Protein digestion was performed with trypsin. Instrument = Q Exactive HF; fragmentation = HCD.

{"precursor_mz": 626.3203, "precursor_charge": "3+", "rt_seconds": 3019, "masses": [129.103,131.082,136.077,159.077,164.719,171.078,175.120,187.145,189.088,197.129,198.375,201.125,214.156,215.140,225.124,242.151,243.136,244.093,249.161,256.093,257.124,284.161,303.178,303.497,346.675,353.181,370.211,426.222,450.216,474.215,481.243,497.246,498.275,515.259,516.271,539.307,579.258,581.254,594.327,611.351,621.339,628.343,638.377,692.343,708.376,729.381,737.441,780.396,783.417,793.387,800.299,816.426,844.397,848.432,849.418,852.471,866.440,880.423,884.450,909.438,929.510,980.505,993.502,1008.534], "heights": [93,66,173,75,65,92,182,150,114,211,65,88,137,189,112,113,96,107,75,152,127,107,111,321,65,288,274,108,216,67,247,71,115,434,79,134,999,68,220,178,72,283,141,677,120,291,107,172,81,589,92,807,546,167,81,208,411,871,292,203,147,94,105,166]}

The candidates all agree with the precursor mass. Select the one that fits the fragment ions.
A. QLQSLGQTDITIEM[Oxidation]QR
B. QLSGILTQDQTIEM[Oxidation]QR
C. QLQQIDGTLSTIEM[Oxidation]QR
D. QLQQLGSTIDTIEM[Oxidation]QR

C
Matched fragment ions of the b and y series: 9 for A, 8 for B, 14 for C and 11 for D.

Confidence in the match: 99%
Matched peaks: {"int GT-28": 131.08, "int GT": 159.08, "int ST-18": 171.08, "y1": 175.12, "int TL-28": 187.15, "int ST": 189.09, "int TL-18": 197.13, "int LS": 201.13, "a2": 214.16, "int TL": 215.14, "b2-17": 225.12, "b2": 242.15, "int IE": 243.14, "int QQ": 257.12, "y2": 303.18, "y5(2+)": 346.68, "b3-17": 353.18, "b3": 370.21, "y3": 450.22, "b4-17": 481.24, "b4": 498.28, "y4-64": 515.26, "y4": 579.26, "b5-17": 594.33, "b5": 611.35, "y5-64": 628.34, "y5": 692.34, "b6-18": 708.38, "y6": 793.39, "y7-64": 816.43, "b8-18": 866.44, "y7": 880.42, "b8": 884.45, "y8-64": 929.51, "b9-17": 980.51, "y8": 993.50}